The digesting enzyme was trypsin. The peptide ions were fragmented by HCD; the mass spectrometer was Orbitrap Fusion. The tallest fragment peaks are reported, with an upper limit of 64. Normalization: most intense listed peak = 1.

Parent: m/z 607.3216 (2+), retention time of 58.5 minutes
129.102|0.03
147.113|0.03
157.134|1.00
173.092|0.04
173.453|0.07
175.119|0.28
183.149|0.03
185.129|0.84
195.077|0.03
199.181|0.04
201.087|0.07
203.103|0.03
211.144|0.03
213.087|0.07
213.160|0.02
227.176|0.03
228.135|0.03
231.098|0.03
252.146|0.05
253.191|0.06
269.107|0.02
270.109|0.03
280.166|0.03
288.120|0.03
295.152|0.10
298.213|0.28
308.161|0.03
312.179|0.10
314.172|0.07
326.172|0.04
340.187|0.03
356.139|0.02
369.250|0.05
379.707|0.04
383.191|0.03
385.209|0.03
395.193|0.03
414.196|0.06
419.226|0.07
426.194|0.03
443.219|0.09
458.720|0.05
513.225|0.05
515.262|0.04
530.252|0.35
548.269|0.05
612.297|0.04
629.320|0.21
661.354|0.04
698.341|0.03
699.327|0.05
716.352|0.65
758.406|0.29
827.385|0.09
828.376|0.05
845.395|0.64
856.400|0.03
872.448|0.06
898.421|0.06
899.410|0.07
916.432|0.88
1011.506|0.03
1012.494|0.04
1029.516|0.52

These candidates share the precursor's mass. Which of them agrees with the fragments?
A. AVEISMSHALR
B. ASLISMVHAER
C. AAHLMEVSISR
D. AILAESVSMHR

Which one? D, AILAESVSMHR.

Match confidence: 0.99
Peak labels: y1+ 175.119; y2+ 312.179; y3+ 443.219; y4+ 530.252; y5+ 629.320; y6+ 716.352; y7+ 845.395; y8+ 916.432; y8++ 458.720; y9+ 1029.516; y9++ 515.262; b2+ 185.129; b3+ 298.213; b4+ 369.250; y2-NH3+ 295.152; y3-NH3+ 426.194; y4-NH3+ 513.225; y5-NH3+ 612.297; y6-H2O+ 698.341; y6-NH3+ 699.327; y7-H2O+ 827.385; y7-NH3+ 828.376; y7-H2O++ 414.196; y8-H2O+ 898.421; y8-NH3+ 899.410; y9-H2O+ 1011.506; y9-NH3+ 1012.494; a2+ 157.134; int(AE-CO) 173.092; int(IL-CO) 199.181; int(AE) 201.087; int(IL) 227.176; int(MH) 269.107; int(AES-H2O) 270.109; int(AES) 288.120; int(LAE) 314.172; int(SMH) 356.139